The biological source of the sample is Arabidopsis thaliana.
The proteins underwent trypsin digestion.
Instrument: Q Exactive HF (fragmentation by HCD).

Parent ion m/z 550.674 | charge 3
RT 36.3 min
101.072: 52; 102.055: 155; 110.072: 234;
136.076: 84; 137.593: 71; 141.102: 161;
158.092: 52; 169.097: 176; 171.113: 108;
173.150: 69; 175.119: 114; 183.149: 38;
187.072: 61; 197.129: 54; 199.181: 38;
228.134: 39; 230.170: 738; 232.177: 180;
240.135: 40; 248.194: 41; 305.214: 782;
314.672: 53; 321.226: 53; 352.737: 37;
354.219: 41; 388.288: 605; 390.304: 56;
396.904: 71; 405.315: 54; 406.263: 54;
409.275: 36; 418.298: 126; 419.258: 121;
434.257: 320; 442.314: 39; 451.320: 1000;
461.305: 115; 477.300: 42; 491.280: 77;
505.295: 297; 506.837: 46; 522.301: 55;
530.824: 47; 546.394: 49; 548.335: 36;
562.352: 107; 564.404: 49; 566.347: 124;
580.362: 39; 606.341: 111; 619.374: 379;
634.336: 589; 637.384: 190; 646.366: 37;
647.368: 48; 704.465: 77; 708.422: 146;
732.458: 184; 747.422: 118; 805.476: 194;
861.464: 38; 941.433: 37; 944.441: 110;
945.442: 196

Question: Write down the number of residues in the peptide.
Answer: Number of residues: 10.

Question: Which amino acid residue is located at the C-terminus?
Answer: K, that is, lysine.

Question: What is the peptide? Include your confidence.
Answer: {"IGEK[+304.2071]LPAADK[+304.2071]": "99%"}

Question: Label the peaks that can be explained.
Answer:
E immonium	102.055
b2	171.113
int. PAA	240.135
tag ion	305.214
y1	451.320
y2-H2O	548.335
y2	566.347
y3-H2O	619.374
y3	637.384
a4	704.465
y4	708.422
b4	732.458
y5	805.476

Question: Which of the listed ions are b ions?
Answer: b2 and b4.

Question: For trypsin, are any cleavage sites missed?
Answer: 1 missed: after K4.